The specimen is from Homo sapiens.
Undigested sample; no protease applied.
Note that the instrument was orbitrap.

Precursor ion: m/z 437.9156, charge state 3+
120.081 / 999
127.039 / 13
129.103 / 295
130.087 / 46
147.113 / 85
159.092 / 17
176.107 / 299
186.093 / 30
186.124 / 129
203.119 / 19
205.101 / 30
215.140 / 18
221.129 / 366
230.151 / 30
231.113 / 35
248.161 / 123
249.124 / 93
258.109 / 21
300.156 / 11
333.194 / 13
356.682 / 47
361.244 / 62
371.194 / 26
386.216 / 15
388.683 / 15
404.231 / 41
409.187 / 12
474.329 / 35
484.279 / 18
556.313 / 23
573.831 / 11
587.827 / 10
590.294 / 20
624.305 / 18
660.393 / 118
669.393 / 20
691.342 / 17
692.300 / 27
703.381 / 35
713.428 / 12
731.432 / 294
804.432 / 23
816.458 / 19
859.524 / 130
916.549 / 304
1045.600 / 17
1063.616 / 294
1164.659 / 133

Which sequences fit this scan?
FTFGKAGEILTK
Conf.: very strong
Next best: none in contention

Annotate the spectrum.
120.081  immonium F
129.103  y_1-H2O
130.087  y_1-NH3
147.113  y_1
186.124  GK internal
215.140  LT internal
221.129  a_2
230.151  y_2-H2O
231.113  b_2-H2O
248.161  y_2
249.124  b_2
258.109  AGE internal
300.156  GEI internal
333.194  FGK internal
361.244  y_3
371.194  AGEI internal
404.231  FGKA internal
474.329  y_4
573.831  y_11-H2O++
660.393  y_6
731.432  y_7
859.524  y_8
916.549  y_9
1045.600  y_10-H2O
1063.616  y_10
1164.659  y_11

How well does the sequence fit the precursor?
m/z (calc) = 437.9151; error = +1.2 ppm.

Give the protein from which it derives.
ATP-dependent translocase ABCB1 (ABCB1, P08183), residues 775 to 786.

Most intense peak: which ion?
That's immonium F at m/z 120.081, in other words the immonium ion of phenylalanine.